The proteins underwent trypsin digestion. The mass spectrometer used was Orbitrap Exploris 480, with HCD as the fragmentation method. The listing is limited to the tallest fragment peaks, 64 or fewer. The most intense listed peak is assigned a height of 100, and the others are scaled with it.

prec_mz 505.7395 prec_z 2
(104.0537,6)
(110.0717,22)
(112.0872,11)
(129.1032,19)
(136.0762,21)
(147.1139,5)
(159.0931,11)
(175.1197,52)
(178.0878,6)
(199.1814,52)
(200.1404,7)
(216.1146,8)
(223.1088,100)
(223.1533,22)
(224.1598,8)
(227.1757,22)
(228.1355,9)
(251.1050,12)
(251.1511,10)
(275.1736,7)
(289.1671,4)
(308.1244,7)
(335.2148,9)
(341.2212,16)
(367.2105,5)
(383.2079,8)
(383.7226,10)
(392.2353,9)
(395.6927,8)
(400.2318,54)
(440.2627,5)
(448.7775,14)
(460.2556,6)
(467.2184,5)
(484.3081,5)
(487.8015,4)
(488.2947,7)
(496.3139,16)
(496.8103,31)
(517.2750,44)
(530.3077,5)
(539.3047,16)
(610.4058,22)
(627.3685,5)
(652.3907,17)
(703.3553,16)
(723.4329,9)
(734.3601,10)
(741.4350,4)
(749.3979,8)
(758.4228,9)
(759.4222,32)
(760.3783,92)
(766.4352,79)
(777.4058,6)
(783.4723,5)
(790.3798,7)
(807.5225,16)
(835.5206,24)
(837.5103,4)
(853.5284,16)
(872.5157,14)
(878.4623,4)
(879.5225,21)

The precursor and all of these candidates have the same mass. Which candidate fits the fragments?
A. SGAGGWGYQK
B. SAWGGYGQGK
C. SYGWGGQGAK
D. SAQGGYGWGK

Choose C, SYGWGGQGAK. Matched ions (b and y): 2 for A, 1 for B, 8 for C and 1 for D.

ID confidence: 0.99
Peak assignments: 129.10 y1-H2O, 136.08 imm(Y), 147.11 y1, 159.09 imm(W), 200.14 y2-H2O, 223.11 a2, 251.11 b2, 275.17 y3, 308.12 b3, 460.26 y5, 517.28 y6, 703.36 y7, 760.38 y8